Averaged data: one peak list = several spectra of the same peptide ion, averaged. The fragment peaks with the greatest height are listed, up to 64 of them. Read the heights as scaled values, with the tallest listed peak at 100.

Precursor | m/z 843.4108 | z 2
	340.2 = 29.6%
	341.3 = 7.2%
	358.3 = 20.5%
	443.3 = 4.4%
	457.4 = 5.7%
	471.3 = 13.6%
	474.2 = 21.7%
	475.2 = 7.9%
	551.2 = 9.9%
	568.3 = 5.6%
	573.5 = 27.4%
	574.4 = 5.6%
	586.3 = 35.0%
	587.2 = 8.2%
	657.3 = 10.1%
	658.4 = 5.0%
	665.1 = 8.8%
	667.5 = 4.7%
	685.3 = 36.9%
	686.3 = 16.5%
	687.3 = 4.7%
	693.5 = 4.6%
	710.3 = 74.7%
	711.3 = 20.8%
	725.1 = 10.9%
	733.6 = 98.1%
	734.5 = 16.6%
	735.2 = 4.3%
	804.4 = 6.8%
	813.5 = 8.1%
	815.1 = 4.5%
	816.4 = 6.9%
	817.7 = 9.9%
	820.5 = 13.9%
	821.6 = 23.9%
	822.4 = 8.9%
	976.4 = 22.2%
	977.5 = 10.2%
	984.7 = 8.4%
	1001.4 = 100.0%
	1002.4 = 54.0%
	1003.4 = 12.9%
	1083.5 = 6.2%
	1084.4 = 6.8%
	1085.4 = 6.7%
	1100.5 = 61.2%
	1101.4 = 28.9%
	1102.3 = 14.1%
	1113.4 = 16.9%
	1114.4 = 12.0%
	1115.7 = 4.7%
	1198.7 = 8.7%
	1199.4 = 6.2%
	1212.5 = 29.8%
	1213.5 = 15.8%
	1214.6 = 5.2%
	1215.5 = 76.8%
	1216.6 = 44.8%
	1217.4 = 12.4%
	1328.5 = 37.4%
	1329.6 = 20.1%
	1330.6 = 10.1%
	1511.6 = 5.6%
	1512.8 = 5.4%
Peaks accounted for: 340.2: b3-H2O; 443.3: a4; 471.3: b4; 474.2: y4; 475.2: y4 isotope; 551.2: y9++; 568.3: b5-H2O; 586.3: b5; 587.2: b5 isotope; 657.3: a6; 665.1: y11++; 685.3: b6; 686.3: b6 isotope; 710.3: y6; 711.3: y6 isotope; 733.6: y12++; 815.1: y13++; 976.4: b8; 977.5: b8 isotope; 1001.4: y8; 1002.4: y8 isotope; 1083.5: y9-NH3; 1100.5: y9; 1101.4: y9 isotope; 1113.4: b9; 1114.4: b9 isotope; 1212.5: b10; 1213.5: b10 isotope; 1215.5: y10; 1216.6: y10 isotope; 1328.5: y11; 1329.6: y11 isotope; 1511.6: b13
Possible sequences:
- GYHLDVYQHVNNAR, very strong
PTMs: none
Formula: C74H108N24O22
Matched intensity: 76%
Bond coverage: 10 of 13
Source protein: Long-chain acyl-CoA thioesterase FadM (fadM, P77712)
Location: 9-22
Taxon: Escherichia coli
Stretches of unproven order: Y7-Q8, N11-A13

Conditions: Source organism: Escherichia coli. For these spectra the fragmentation method was CID. MS2 resolution: low (0.5 m/z tolerance).